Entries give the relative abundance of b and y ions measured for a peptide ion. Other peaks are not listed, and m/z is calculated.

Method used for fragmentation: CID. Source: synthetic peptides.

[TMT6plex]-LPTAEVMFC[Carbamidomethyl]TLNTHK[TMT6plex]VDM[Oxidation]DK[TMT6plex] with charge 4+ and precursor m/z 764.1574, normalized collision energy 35
343.254 17 b(1)
376.276 43 y(1)
377.186 10 y(4)++
449.588 7 y(7)+++
483.271 7 y(8)+++
491.303 7 y(2)
521.285 13 y(9)+++
541.355 7 b(3)
558.980 20 y(10)+++
592.662 13 y(11)+++
605.349 27 y(6)++
612.392 17 b(4)
638.338 30 y(3)
646.006 23 y(12)+++
673.879 30 y(7)++
695.029 20 y(13)+++
724.403 37 y(8)++
734.732 57 b(15)+++
738.709 33 y(14)+++
741.434 80 b(5)
753.365 27 y(4)
771.732 3 y(15)+++
781.424 37 y(9)++
806.097 100 b(17)+++
814.746 7 y(16)+++
837.966 20 y(10)++
838.425 20 y(17)+++
840.503 60 b(6)
852.433 20 y(5)
872.107 7 y(18)+++
888.490 43 y(11)++
893.451 33 b(19)+++
904.458 30 y(19)+++
922.965 10 b(14)++
968.505 50 y(12)++
971.543 43 b(7)
1042.039 27 y(13)++
1107.560 20 y(14)++
1118.612 17 b(8)
1278.642 7 b(9)

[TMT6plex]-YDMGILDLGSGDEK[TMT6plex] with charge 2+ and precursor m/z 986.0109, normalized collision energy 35
376.276 12 y(1)
393.234 5 b(1)
505.318 50 y(2)
508.260 47 b(2)
620.345 3 y(3)
639.301 10 b(3)
677.367 9 y(4)
696.322 18 b(4)
764.399 9 y(5)
809.406 27 b(5)
821.420 29 y(6)
922.491 24 b(6)
934.504 100 y(7)
1037.517 96 b(7)
1049.531 21 y(8)
1150.602 16 b(8)
1162.615 26 y(9)
1207.623 7 b(9)
1275.699 6 y(10)
1294.655 3 b(10)
1332.721 14 y(11)
1351.677 2 b(11)
1463.761 29 y(12)
1466.703 36 b(12)
1578.788 7 y(13)
1595.746 6 b(13)

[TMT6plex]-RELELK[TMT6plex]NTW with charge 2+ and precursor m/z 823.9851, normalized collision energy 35
306.145 1 y(2)
386.271 15 b(1)
515.314 8 b(2)
566.832 3 y(7)++
614.395 18 b(6)++
628.398 11 b(3)
631.353 1 y(8)++
671.416 48 b(7)++
721.940 100 b(8)++
757.441 48 b(4)
777.446 24 y(4)
870.525 10 b(5)
890.530 45 y(5)
1019.572 10 y(6)
1132.656 21 y(7)
1227.782 3 b(6)
1261.699 21 y(8)
1341.825 3 b(7)

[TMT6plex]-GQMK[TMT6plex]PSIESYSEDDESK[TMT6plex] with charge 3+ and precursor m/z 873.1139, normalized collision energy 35
287.192 4 b(1)
354.192 2 y(4)++
376.276 18 y(1)
411.706 3 y(5)++
415.250 12 b(2)
452.278 29 b(4)++
463.308 31 y(2)
476.227 3 y(6)++
500.804 3 b(5)++
519.743 2 y(7)++
544.320 26 b(6)++
546.291 7 b(3)
592.350 58 y(3)
600.862 18 b(7)++
601.275 27 y(8)++
644.791 6 y(9)++
665.384 94 b(8)++
707.377 63 y(4)
708.900 51 b(9)++
765.854 6 y(11)++
790.431 55 b(10)++
809.370 60 y(12)++
822.404 46 y(5)
833.947 27 b(11)++
857.896 39 y(13)++
898.469 36 b(12)++
903.549 22 b(4)
951.447 23 y(6)
955.982 85 b(13)++
1000.601 5 b(5)
1013.496 100 b(14)++
1036.525 10 y(14)++
1038.479 37 y(7)
1078.017 38 b(15)++
1087.633 8 b(6)
1102.046 14 y(15)++
1121.533 21 b(16)++
1166.075 4 y(16)++
1200.718 7 b(7)
1201.542 24 y(8)
1288.574 28 y(9)
1329.760 5 b(8)
1416.792 2 b(9)
1417.617 11 y(10)
1530.701 1 y(11)
1617.733 2 y(12)
1666.887 2 b(11)
1714.786 8 y(13)

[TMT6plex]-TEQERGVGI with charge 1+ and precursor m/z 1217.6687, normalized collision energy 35
460.260 16 b(2)
501.314 48 y(5)
588.319 30 b(3)
630.357 7 y(6)
717.362 37 b(4)
758.416 93 y(7)
873.463 100 b(5)
887.458 13 y(8)
930.484 10 b(6)
1029.553 19 b(7)
1086.574 46 b(8)

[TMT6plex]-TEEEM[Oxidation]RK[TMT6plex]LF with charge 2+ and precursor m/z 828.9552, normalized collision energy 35
331.218 6 b(1)
460.260 23 b(2)
470.286 6 y(5)++
534.807 4 y(6)++
589.303 31 b(3)
599.329 21 y(7)++
636.428 25 y(3)
689.874 25 b(7)++
718.346 100 b(4)
746.416 83 b(8)++
792.529 19 y(4)
939.565 25 y(5)
1021.482 6 b(6)
1068.607 15 y(6)
1197.650 10 y(7)
1326.693 4 y(8)

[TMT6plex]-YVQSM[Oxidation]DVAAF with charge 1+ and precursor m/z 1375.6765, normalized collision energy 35
393.234 2 b(1)
492.302 9 b(2)
620.361 18 b(3)
707.393 12 b(4)
854.428 5 b(5)
969.455 58 b(6)
983.450 1 y(9)
1068.523 59 b(7)
1139.560 72 b(8)
1210.598 100 b(9)

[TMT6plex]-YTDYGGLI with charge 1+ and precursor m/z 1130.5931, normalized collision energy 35
393.234 9 b(1)
494.281 8 b(2)
609.308 97 b(3)
738.367 2 y(7)
772.371 28 b(4)
829.393 23 b(5)
886.414 54 b(6)
999.498 100 b(7)

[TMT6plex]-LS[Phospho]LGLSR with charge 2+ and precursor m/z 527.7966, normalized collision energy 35
175.119 11 y(1)
262.151 18 y(2)
343.254 20 b(1)
375.235 9 y(3)
432.257 31 y(4)
510.253 45 b(2)
545.341 100 y(5)
623.337 5 b(3)
680.358 9 b(4)
712.339 7 y(6)
793.442 25 b(5)
880.474 4 b(6)

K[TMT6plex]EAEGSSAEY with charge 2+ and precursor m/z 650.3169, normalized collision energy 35
311.124 4 y(2)
372.708 2 b(5)++
382.161 3 y(3)
416.224 3 b(6)++
459.740 5 b(7)++
469.193 11 y(4)
487.308 12 b(2)
495.259 10 b(8)++
556.225 2 y(5)
558.345 12 b(3)
559.780 100 b(9)++
613.246 6 y(6)
687.387 7 b(4)
742.289 4 y(7)
744.409 4 b(5)
813.326 4 y(8)
831.441 9 b(6)
918.473 6 b(7)
942.369 1 y(9)
989.510 23 b(8)
1118.553 2 b(9)